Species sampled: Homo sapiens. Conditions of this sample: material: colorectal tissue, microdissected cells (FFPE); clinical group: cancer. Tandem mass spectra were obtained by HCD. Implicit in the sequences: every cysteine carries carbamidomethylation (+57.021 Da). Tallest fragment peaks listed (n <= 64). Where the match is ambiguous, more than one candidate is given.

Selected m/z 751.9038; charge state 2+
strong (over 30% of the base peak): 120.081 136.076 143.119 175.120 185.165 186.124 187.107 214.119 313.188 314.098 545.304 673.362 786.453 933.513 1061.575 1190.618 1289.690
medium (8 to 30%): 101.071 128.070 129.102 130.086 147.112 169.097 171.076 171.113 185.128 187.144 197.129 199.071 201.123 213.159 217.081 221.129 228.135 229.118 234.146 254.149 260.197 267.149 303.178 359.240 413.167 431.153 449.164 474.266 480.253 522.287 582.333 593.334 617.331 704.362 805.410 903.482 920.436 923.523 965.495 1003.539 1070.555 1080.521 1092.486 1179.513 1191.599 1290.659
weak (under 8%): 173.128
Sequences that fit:
- NVVEQFLQADLAR - 99%
PTMs: none; Calculated monoisotopic mass: 1501.7889 Da; Mass error: +2.8 ppm; Bond coverage: 10 of 12; From protein: E3 ubiquitin/ISG15 ligase TRIM25 (TRIM25, Q14258); Residues: 71-83
Annotated peaks: 101.071 [Imm-Q], 120.081 [Imm-F], 175.120 [y1], 185.128 [internal LA], 186.124 [a2], 201.123 [internal VE-CO], 214.119 [b2], 229.118 [internal VE], 313.188 [b3], 359.240 [y3], 474.266 [y4], 522.287 [y9-H2O^2], 545.304 [y5], 673.362 [y6], 786.453 [y7], 933.513 [y8], 1061.575 [y9], 1190.618 [y10], 1289.690 [y11]